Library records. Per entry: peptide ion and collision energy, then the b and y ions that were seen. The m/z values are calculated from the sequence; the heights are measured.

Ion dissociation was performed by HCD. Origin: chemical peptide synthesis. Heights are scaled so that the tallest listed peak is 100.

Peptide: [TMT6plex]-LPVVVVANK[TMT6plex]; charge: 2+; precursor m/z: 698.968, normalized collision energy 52
343.2543 100 b1
376.2757 41 y1
440.3070 20 b2
490.3187 28 y2
539.3754 37 b3
561.3558 34 y3
638.4438 24 b4
660.4242 19 y4
737.5123 8 b5
759.4926 7 y5
836.5807 1 b6
858.5610 3 y6

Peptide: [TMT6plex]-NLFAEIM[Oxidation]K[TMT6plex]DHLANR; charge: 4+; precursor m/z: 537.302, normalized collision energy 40
175.1190 19 y1
289.1619 4 y2
305.6746 10 y5++
344.2131 61 b1
360.1990 32 y3
361.5471 1 y7+++
363.1881 1 y6++
410.5589 1 y8+++
448.2536 2 y9+++
457.2972 100 b2
473.2831 41 y4
541.8170 14 y7++
604.3656 58 b3
610.3420 45 y5
615.3347 5 y8++
671.8768 2 y9++
675.4027 44 b4
725.3689 9 y6
736.3981 2 y10++
768.9285 2 b9++
771.9166 2 y11++
804.4453 48 b5
917.5294 5 b6

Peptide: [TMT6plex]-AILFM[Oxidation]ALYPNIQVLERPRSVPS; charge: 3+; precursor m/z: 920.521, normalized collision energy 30
203.1026 29 y2
301.2073 71 b1
399.7327 100 y7++
414.2914 86 b2
527.3754 71 b3
642.3569 29 y6
674.4438 43 b4
796.4493 43 y14++
821.4792 14 b5
877.9810 29 y15++
892.5164 43 b6
934.5231 29 y16++
970.0416 43 y17++
1005.6005 43 b7
1043.5593 29 y18++
1117.0935 29 y19++
1168.6638 43 b8
1173.6356 29 y20++
1230.1776 14 y21++

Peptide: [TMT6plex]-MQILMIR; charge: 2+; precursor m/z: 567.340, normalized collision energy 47
175.1190 85 y1
288.2030 9 y2
361.2107 36 b1
419.2435 9 y3
489.2693 100 b2
532.3276 10 y4
602.3533 69 b3
645.4116 6 y5
715.4374 34 b4
773.4702 6 y6
846.4779 5 b5

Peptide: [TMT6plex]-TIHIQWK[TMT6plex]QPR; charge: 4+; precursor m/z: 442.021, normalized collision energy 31
175.1190 9 y1
272.1717 4 y2
291.1841 40 b3++
331.2179 13 b1
347.7261 4 b4++
379.2477 8 y4++
395.5749 4 y7+++
400.2303 4 y3
411.7554 8 b5++
441.2612 19 y8+++
444.3019 64 b2
455.9518 8 b7+++
472.2874 47 y5++
498.6379 6 b8+++
536.3167 100 y6++
581.3608 45 b3
592.8587 62 y7++
661.3882 4 y8++
694.4449 4 b4

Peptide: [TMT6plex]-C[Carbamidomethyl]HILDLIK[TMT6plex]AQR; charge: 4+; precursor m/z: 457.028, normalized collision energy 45
175.1190 32 y1
264.1335 15 b2++
303.1775 4 y2
320.6756 3 b3++
366.2399 5 y4++
374.2146 8 y3
390.2009 100 b1
422.7820 4 y5++
434.7310 4 b5++
479.3240 20 y6++
527.2598 80 b2
536.8375 10 y7++
593.3795 8 y8++
640.3438 4 b3
731.4725 3 y4
844.5566 2 y5
868.4548 2 b5
957.6407 2 y6
1072.6676 1 y7

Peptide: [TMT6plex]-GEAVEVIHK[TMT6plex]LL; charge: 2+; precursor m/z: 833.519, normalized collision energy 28
287.1917 3 b1
416.2343 18 b2
487.2714 11 b3
586.3398 15 b4
602.4438 19 y3
690.4266 2 y10++
711.4294 91 b9++
715.3824 19 b5
739.5027 27 y4
767.9715 100 b10++
814.4508 25 b6
852.5869 16 y5
927.5349 21 b7
951.6553 11 y6
1064.5938 9 b8
1080.6979 11 y7
1179.7662 5 y8
1250.8033 7 y9

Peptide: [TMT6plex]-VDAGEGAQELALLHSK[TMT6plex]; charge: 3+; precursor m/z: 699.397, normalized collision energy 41
300.6870 28 y3++
329.2386 10 b1
357.2290 4 y4++
376.2757 37 y1
444.2656 27 b2
449.2896 1 y6++
463.3078 100 y2
515.3027 14 b3
572.3242 19 b4
600.3667 54 y3
701.3668 30 b5
713.4507 19 y4
758.3882 56 b6
826.5348 8 y5
829.4253 40 b7
897.5719 7 y6
957.4839 16 b8
1010.6560 2 y7
1086.5265 25 b9
1199.6106 6 b10
1270.6477 6 b11
1383.7317 2 b12

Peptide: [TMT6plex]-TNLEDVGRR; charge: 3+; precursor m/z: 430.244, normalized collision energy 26
175.1190 9 y1
194.6244 2 y3++
244.1586 100 y4++
301.6721 20 y5++
331.2179 3 b1
366.1934 1 y6++
388.2415 5 y3
422.7354 1 y7++
445.2608 15 b2
479.7569 2 y8++
487.3099 3 y4
557.8063 10 b8++
558.3448 13 b3
602.3369 4 y5
687.3875 10 b4
731.3795 1 y6
802.4144 47 b5

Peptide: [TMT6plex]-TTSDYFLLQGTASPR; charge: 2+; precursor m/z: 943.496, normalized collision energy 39
175.1190 19 y1
272.1717 31 y2
331.2179 41 b1
359.2037 14 y3
430.2408 12 y4
432.2656 18 b2
519.2976 10 b3
531.2885 5 y5
588.3100 20 y6
634.3245 100 b4
716.3686 16 y7
797.3879 44 b5
829.4526 14 y8
942.5367 13 y9
944.4563 53 b6
1057.5403 32 b7
1089.6051 10 y10
1170.6244 14 b8
1252.6685 34 y11
1298.6830 3 b9
1355.7045 1 b10
1367.6954 4 y12
1454.7274 6 y13
1555.7751 6 y14
1711.8740 1 b14

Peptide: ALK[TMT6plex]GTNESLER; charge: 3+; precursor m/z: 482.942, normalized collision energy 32
175.1190 39 y1
185.1284 12 b2
304.1616 7 y2
417.2456 13 y3
504.2776 49 y4
542.3864 17 b3
599.4078 9 b4
631.8488 100 y9++
633.3203 38 y5
688.3907 7 y10++
700.4555 5 b5
747.3632 74 y6
848.4108 13 y7
905.4323 24 y8

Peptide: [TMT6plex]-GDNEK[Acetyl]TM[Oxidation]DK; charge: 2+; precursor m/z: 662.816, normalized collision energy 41
147.1128 48 y1
262.1397 57 y2
287.1917 8 b1
402.2186 65 b2
408.2085 5 b5++
409.1751 14 y3
458.7323 14 b6++
510.2228 7 y4
516.2615 41 b3
645.3041 100 b4
815.4097 81 b5
916.4573 29 b6

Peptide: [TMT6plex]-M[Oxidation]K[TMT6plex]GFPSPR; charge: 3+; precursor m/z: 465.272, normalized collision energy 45
175.1190 100 y1
272.1717 39 y2
359.2037 13 y3
367.7354 3 b2++
396.2461 7 b3++
456.2565 43 y4
469.7803 7 b4++
509.3058 28 y7++
603.3250 10 y5
660.3464 29 y6